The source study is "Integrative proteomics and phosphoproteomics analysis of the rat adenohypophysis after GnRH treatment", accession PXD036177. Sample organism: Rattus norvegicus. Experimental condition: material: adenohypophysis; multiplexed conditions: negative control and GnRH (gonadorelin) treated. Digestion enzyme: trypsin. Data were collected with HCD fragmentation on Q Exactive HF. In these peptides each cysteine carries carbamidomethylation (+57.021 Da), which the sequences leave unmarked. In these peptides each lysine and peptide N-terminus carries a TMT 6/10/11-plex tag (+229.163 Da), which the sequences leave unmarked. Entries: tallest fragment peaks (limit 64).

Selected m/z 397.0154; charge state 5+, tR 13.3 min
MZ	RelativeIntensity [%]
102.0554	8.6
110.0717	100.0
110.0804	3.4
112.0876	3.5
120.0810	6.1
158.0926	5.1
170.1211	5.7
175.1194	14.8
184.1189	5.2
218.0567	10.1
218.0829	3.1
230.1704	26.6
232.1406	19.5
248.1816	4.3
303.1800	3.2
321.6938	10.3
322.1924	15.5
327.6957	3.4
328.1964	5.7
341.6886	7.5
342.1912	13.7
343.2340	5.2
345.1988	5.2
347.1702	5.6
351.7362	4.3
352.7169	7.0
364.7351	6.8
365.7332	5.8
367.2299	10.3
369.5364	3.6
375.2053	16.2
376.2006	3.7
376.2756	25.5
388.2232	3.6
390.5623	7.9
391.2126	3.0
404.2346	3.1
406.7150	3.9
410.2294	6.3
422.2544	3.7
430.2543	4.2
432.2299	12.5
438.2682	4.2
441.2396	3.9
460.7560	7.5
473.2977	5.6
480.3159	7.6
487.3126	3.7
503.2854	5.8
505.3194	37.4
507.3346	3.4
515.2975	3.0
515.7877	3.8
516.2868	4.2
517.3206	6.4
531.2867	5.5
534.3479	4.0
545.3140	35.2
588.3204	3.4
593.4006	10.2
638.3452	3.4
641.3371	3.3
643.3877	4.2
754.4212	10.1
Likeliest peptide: HLLHESDTDKDGR 99%
Monoisotopic mass: 1980.0430 Da
Precursor mass error: -1.2 ppm
Intensity explained: 43%
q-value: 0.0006
Measured neutral mass: 1980.041 Da
Identified fragments: 110.0717 -> immonium H | 230.1704 -> intact tag | 232.1406 -> y2 | 175.1194 -> y1 | 367.2299 -> b1 | 593.4006 -> b3 | 102.0554 -> immonium E | 480.3159 -> b2 | 460.7560 -> y6++ | 352.7169 -> y4++ | 410.2294 -> y5++ | 365.7332 -> b4++ | 347.1702 -> y3 | 531.2867 -> b7++ | 184.1189 -> b1++ | 158.0926 -> y1-NH3 | 430.2543 -> b5++ | 112.0876 -> immonium R-NH3 | 588.3204 -> int DKD